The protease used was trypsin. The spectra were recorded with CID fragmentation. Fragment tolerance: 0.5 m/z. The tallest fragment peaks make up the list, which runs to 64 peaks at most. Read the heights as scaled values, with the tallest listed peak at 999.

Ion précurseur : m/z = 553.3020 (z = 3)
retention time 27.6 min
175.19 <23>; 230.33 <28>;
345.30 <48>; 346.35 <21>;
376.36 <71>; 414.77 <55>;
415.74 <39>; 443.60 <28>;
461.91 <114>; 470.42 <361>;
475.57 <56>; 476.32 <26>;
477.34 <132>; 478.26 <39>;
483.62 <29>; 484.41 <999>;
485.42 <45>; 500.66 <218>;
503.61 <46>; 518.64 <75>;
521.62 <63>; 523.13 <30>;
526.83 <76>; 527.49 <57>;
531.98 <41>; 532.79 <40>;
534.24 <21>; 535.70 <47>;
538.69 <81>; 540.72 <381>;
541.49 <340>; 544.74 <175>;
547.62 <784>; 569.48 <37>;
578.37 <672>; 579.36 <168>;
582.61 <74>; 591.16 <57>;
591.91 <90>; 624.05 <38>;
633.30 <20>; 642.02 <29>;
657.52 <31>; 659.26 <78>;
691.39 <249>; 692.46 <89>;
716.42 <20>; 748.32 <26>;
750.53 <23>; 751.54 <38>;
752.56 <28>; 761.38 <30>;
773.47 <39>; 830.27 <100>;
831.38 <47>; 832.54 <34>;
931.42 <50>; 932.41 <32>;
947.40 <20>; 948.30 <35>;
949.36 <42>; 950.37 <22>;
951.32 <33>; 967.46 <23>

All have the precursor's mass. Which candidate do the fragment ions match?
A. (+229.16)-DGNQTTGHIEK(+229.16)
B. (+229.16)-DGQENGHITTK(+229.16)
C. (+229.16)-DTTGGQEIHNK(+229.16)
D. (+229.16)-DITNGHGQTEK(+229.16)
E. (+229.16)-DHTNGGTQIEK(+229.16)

B, (+229.16)-DGQENGHITTK(+229.16). The b and y ions that match come to 4 for A, 18 for B, 6 for C, 5 for D and 5 for E.

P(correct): 99%
Identified fragments:
  345.30 b1
  376.36 y1
  414.77 y5^2
  477.34 y2
  478.26 y2 isotope
  484.41 b7^2
  500.66 y7^2
  540.72 b8^2
  547.62 precursor-H2O^3
  578.37 y3
  579.36 y3 isotope
  657.52 y10^2
  659.26 b4
  691.39 y4
  692.46 y4 isotope
  773.47 b5
  830.27 b6
  831.38 b6 isotope
  949.36 b7-H2O
  967.46 b7